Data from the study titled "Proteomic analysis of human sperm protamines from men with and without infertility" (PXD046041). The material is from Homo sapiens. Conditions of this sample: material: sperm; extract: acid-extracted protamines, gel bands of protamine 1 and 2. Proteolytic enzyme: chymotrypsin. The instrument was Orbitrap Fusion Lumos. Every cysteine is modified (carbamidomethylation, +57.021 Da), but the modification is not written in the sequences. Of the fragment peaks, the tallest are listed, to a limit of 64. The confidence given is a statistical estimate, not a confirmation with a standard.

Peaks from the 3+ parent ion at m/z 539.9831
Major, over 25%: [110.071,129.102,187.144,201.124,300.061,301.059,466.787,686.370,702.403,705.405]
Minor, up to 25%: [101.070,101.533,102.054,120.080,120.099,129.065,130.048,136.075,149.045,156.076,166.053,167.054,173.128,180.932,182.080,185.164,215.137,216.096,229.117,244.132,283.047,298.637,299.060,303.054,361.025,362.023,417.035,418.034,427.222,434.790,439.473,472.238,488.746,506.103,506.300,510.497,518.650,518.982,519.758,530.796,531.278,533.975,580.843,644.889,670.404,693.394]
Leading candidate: TLDKLDVKGKRVVM(ox)
Probability correct: 90%
Molecular formula: C70H128N20O21S
Calculated mass: 1616.9284 Da
Precursor error: -0.6 ppm
Share of listed intensity explained: 48%
Precursor neutral mass: 1616.927 Da
Peptide ends: one end was not made by the enzyme
Order not shown by the fragments: L5-D6, V7-K8, G9-V13
Labelled peaks: 102.054 [y1-CH4SO], 166.053 [y1], 187.144 [a2], 201.124 [y2-CH4SO], 215.137 [b2], 434.790 [y8-CH4SO++], 466.787 [y8++], 472.238 [internal DKLD], 506.300 [y13+++], 518.650 [prec-CH4SO+++], 518.982 [prec-CH4SO+++ 13C], 533.975 [prec-H2O+++], 580.843 [y10++], 644.889 [y11++], 670.404 [y12-CH4SO++], 686.370 [b6], 693.394 [y12-H2O++], 702.403 [y12++], 705.405 [y6]